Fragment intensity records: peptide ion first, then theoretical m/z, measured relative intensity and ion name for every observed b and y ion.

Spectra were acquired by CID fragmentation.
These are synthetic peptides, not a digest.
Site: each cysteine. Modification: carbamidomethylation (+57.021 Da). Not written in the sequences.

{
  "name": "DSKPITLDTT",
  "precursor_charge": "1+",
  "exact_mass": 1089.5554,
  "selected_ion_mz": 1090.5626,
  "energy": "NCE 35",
  "peak_list": [[541.298, 9.0, "b5"], [550.272, 2.0, "y5"], [642.346, 7.0, "b6"], [755.430, 26.0, "b7"], [760.409, 61.0, "y7"], [870.457, 42.0, "b8"], [888.504, 13.0, "y8"], [971.504, 25.0, "b9"], [975.536, 100.0, "y9"]]
}

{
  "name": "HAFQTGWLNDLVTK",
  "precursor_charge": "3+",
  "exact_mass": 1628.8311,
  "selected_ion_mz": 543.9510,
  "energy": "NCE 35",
  "peak_list": [[242.619, 2.0, "b4^2"], [248.160, 14.0, "y2"], [293.143, 2.0, "b5^2"], [321.653, 5.0, "b6^2"], [345.195, 7.0, "y6^2"], [347.229, 7.0, "y3"], [356.172, 2.0, "b3"], [401.737, 42.0, "y7^2"], [414.693, 74.0, "b7^2"], [460.313, 3.0, "y4"], [471.235, 77.0, "b8^2"], [484.230, 11.0, "b4"], [494.777, 48.0, "y8^2"], [523.287, 13.0, "y9^2"], [528.257, 10.0, "b9^2"], [573.811, 4.0, "y10^2"], [575.340, 13.0, "y5"], [585.278, 11.0, "b5"], [642.299, 56.0, "b6"], [689.383, 100.0, "y6"], [691.846, 47.0, "b12^2"], [711.375, 2.0, "y12^2"], [742.370, 21.0, "b13^2"], [802.467, 68.0, "y7"], [828.379, 43.0, "b7"], [941.463, 4.0, "b8"], [988.546, 23.0, "y8"], [1045.568, 2.0, "y9"]]
}

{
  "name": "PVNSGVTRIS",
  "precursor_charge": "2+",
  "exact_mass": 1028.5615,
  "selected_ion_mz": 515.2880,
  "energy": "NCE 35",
  "peak_list": [[197.128, 20.0, "b2"], [219.134, 2.0, "y2"], [311.171, 14.0, "b3"], [375.235, 7.0, "y3"], [398.203, 13.0, "b4"], [406.225, 53.0, "b8^2"], [417.227, 2.0, "y8^2"], [455.225, 3.0, "b5"], [462.767, 67.0, "b9^2"], [466.762, 2.0, "y9^2"], [476.283, 25.0, "y4"], [554.293, 8.0, "b6"], [575.351, 14.0, "y5"], [632.373, 33.0, "y6"], [655.341, 3.0, "b7"], [719.405, 28.0, "y7"], [811.442, 8.0, "b8"], [833.448, 100.0, "y8"], [924.526, 2.0, "b9"], [932.516, 8.0, "y9"]]
}

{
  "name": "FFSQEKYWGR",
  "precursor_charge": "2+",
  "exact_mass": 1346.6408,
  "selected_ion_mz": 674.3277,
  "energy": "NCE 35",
  "peak_list": [[232.140, 7.0, "y2"], [295.144, 11.0, "b2"], [382.176, 4.0, "b3"], [418.220, 28.0, "y3"], [419.714, 6.0, "y6^2"], [465.721, 1.0, "b7^2"], [483.743, 3.0, "y7^2"], [510.235, 4.0, "b4"], [527.259, 100.0, "y8^2"], [581.283, 58.0, "y4"], [600.793, 41.0, "y9^2"], [639.277, 10.0, "b5"], [709.378, 46.0, "y5"], [767.372, 4.0, "b6"], [838.421, 38.0, "y6"], [930.436, 10.0, "b7"], [966.479, 15.0, "y7"], [1053.511, 49.0, "y8"], [1116.515, 6.0, "b8"], [1173.536, 2.0, "b9"], [1200.580, 1.0, "y9"]]
}